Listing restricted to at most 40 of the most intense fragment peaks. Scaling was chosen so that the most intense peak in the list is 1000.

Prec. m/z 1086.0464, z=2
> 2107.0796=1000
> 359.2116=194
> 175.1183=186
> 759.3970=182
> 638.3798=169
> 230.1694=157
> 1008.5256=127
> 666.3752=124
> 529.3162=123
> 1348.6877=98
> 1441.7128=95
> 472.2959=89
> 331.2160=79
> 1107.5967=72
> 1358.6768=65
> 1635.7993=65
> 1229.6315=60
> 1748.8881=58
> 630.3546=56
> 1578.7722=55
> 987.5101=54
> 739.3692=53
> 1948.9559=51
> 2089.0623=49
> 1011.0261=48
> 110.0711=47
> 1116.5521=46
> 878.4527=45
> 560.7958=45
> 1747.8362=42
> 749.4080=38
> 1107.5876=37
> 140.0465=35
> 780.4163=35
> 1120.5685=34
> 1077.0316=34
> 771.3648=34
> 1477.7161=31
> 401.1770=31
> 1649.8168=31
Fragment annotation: 110.0711 is imm H, 175.1183 is y1, 230.1694 is intact tag, 331.2160 is a1, 359.2116 is b1, 401.1770 is y3-NH3, 472.2959 is b2, 529.3162 is b3, 630.3546 is y5, 638.3798 is a4, 666.3752 is b4, 749.4080 is b5-CH4SO, 759.3970 is y6, 771.3648 is b11²⁺, 878.4527 is b6-CH4SO, 987.5101 is y8, 1077.0316 is precursor-H2O²⁺, 1116.5521 is y9, 1229.6315 is y10, 1348.6877 is b10-CH4SO, 1358.6768 is y11, 1441.7128 is y12-CH4SO, 1578.7722 is y13-CH4SO, 1635.7993 is y14-CH4SO
Sequence: (tmt)-ELGHM(ox)ELEIDEVLNER 0.99
Molecular formula: C89[13C]4H152N23[15N]O33S
Monoisotopic mass: 2170.0779 Da
Mass error: +0.2 ppm
Share of listed intensity explained: 55%
Cleavages seen: 11 of 15
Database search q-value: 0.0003
Protein match: Uncharacterized protein (NEMVEDRAFT_v1g63023, A7RM94)
Residues whose order the peaks leave open: I9-D10, V12-E15

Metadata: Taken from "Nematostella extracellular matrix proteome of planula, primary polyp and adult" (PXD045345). Taxon: Nematostella vectensis. Conditions of this sample: material: decellularized mesoglea (extracellular matrix). The proteins were cleaved with trypsin. Instrument: Q Exactive.